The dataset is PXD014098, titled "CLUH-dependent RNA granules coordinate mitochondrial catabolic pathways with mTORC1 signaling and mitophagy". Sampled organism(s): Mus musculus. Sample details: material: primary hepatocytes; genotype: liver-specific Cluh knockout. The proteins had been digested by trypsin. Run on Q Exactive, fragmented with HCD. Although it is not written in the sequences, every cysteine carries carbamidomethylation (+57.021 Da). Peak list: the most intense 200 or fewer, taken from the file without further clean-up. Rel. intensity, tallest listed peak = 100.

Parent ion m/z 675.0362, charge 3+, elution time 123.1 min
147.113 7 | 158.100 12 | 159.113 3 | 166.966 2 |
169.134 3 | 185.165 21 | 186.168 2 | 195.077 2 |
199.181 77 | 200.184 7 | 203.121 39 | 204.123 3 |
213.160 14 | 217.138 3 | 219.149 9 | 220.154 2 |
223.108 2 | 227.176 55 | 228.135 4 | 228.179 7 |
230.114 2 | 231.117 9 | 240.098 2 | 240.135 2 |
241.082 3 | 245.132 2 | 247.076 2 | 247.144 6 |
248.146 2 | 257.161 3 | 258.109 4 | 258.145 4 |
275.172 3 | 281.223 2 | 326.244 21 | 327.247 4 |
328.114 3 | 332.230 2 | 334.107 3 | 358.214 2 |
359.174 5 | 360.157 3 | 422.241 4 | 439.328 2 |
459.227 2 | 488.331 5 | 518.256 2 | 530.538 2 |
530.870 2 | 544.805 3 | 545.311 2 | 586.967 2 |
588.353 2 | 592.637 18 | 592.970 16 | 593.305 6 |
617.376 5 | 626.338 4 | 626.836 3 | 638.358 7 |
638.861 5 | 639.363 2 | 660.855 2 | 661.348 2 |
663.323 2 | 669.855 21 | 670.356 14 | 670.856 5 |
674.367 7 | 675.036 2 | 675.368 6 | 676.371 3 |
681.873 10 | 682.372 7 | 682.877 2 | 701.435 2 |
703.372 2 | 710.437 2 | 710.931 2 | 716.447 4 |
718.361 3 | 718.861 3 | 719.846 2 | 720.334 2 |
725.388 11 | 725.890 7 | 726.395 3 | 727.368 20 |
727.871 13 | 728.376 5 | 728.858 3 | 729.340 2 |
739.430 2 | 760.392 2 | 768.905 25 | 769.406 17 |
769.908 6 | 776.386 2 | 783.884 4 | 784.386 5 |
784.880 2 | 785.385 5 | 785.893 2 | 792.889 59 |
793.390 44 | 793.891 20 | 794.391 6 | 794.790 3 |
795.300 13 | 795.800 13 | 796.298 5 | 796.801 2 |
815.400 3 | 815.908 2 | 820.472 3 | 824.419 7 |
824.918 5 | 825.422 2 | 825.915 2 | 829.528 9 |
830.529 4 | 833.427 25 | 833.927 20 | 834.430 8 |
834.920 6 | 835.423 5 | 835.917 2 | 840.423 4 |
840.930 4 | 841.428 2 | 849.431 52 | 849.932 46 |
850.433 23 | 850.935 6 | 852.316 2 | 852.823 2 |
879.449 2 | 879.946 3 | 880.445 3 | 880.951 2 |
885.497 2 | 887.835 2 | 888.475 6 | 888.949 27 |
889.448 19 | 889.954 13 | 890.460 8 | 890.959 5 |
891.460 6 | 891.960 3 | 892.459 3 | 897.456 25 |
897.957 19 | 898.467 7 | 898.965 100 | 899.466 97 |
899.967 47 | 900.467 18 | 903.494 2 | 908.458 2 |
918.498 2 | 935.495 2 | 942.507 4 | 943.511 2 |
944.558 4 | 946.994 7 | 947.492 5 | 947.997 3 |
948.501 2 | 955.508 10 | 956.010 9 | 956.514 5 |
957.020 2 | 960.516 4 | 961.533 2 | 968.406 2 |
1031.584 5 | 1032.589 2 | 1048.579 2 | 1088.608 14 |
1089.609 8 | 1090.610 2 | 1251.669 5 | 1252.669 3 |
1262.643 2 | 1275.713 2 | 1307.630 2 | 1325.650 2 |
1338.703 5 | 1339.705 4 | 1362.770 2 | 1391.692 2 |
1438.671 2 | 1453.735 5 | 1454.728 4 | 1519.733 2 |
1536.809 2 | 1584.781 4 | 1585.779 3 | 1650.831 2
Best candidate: IIVIMDSYGSDLVERGKK (almost certain)
Mods: none
Precursor mass error: +2.4 ppm
Matched intensity: 61%
Backbone bonds with an ion: 16 of 17
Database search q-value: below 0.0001
Taxon: Mus musculus
Labelled peaks:
m/z 147.113: y1
m/z 332.230: y3
m/z 488.331: y4
m/z 617.376: y5
m/z 716.447: y6
m/z 829.528: y7
m/z 944.558: y8
m/z 1031.584: y9
m/z 1088.608: y10
m/z 544.805: y10++
m/z 1251.669: y11
m/z 626.338: y11++
m/z 1338.703: y12
m/z 669.855: y12++
m/z 1453.735: y13
m/z 727.368: y13++
m/z 1584.781: y14
m/z 792.889: y14++
m/z 849.431: y15++
m/z 898.965: y16++
m/z 955.508: y17++
m/z 227.176: b2
m/z 326.244: b3
m/z 439.328: b4
m/z 935.495: b8
m/z 660.855: y12-H2O++
m/z 661.348: y12-NH3++
m/z 718.361: y13-H2O++
m/z 783.884: y14-H2O++
m/z 840.423: y15-H2O++
m/z 946.994: y17-NH3++
m/z 199.181: a2
m/z 675.036: p+++
m/z 185.165: int(IV-CO)
m/z 213.160: int(IV)
m/z 217.138: int(IM-CO)
m/z 245.132: int(IM)
m/z 247.076: int(MD)
m/z 334.107: int(MDS)
m/z 360.157: int(IMD)
m/z 459.227: int(VIMD)
m/z 186.168: int(IV-CO) 13C
m/z 200.184: a2 13C
m/z 228.179: b2 13C
m/z 327.247: b3 13C
m/z 545.311: y10++ 13C
m/z 626.836: y11++ 13C
m/z 670.356: y12++ 13C
m/z 670.856: y12++ 13C2
m/z 718.861: y13-H2O++ 13C
m/z 727.871: y13++ 13C
m/z 728.376: y13++ 13C2
m/z 784.386: y14-H2O++ 13C
m/z 784.880: y14-H2O++ 13C2
m/z 793.390: y14++ 13C
m/z 793.891: y14++ 13C2
m/z 794.391: y14++ 13C3
m/z 830.529: y7 13C
m/z 840.930: y15-H2O++ 13C
m/z 841.428: y15-H2O++ 13C2
m/z 849.932: y15++ 13C
m/z 850.433: y15++ 13C2
m/z 850.935: y15++ 13C3
m/z 899.466: y16++ 13C
m/z 899.967: y16++ 13C2
m/z 900.467: y16++ 13C3
m/z 947.492: y17-NH3++ 13C
m/z 947.997: y17-NH3++ 13C2
m/z 948.501: y17-NH3++ 13C3
m/z 956.010: y17++ 13C
m/z 956.514: y17++ 13C2
m/z 957.020: y17++ 13C3
m/z 1032.589: y9 13C
m/z 1089.609: y10 13C
m/z 1090.610: y10 13C2
m/z 1252.669: y11 13C
m/z 1339.705: y12 13C
m/z 1454.728: y13 13C
m/z 1585.779: y14 13C
Looks chimeric with: MVQESSSGGLLDRELFQK [z=3] - b2 231.117, y2 275.172, b3 359.174, y3 422.241, y6 820.472, y8 1048.579, y11 1275.713, y14 1536.809